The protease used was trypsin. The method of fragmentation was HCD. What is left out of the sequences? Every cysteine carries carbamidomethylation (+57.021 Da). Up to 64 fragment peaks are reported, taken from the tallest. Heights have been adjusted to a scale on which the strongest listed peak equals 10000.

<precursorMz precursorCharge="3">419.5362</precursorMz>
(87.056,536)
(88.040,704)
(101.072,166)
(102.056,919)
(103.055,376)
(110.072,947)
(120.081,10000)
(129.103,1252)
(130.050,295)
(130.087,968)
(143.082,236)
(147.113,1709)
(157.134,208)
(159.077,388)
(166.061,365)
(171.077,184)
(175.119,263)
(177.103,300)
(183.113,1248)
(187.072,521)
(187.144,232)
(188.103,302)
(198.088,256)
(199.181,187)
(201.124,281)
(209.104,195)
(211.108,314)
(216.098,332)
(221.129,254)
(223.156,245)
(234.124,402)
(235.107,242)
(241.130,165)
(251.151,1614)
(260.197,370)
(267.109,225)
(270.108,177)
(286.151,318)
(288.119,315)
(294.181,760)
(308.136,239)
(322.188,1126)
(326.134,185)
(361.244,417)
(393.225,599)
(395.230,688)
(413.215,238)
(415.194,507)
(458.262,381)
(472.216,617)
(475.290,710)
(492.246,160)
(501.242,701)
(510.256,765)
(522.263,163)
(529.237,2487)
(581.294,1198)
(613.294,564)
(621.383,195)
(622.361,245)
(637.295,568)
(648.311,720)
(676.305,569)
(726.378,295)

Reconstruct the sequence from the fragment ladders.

The uncharged mass of the precursor at m/z 419.5362 (3+) is 1255.587 Da.

From the C-terminus, the y series, with water plus one proton (19.018) as its origin:
y1 147.113: +128.095 = K
y2 294.181: +147.068 = F
y3 395.230: +101.049 = T
y4 510.256: +115.026 = D
y5 581.294: +71.038 = A
From the last y ion up to MH+: 675.30 = a gap that this step does not resolve

Series: b; read from: N-terminus; start: a proton (1.007):
b2 286.151: +285.144 = tentatively E + R, or V + W, order unknown
b3 415.194: +129.043 = E
b4 472.216: +57.022 = G
b5 529.237: +57.021 = G
b6 676.305: +147.068 = F

Combined: [285.144]EGGFADTFK. These steps give only the mass of each gap.

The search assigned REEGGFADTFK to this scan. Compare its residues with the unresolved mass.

285.144 Da is RE, whose residues add up to 285.144.
Calculated mass 1255.583 Da; observed 1255.587 Da.

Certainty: 0.99
Assigned peaks:
ion	m/z
imm(D)	88.040
imm(E)	102.056
imm(F)	120.081
y1-H2O	129.103
y1-NH3	130.087
y1	147.113
EG-CO internal	159.077
EG internal	187.072
ADT-H2O internal	270.108
b2	286.151
ADT internal	288.119
y2	294.181
y3	395.230
b3	415.194
b4	472.216
y4-H2O	492.246
a5	501.242
y4	510.256
b5	529.237
y5	581.294
a6	648.311
b6	676.305
Probably mixed in: LHAAEDFNTLK/3 at m/z 420.22, with b2 251.151, y2 260.197, b3 322.188, y3 361.244, b4 393.225, y4 475.290, y5 622.361, b6 637.295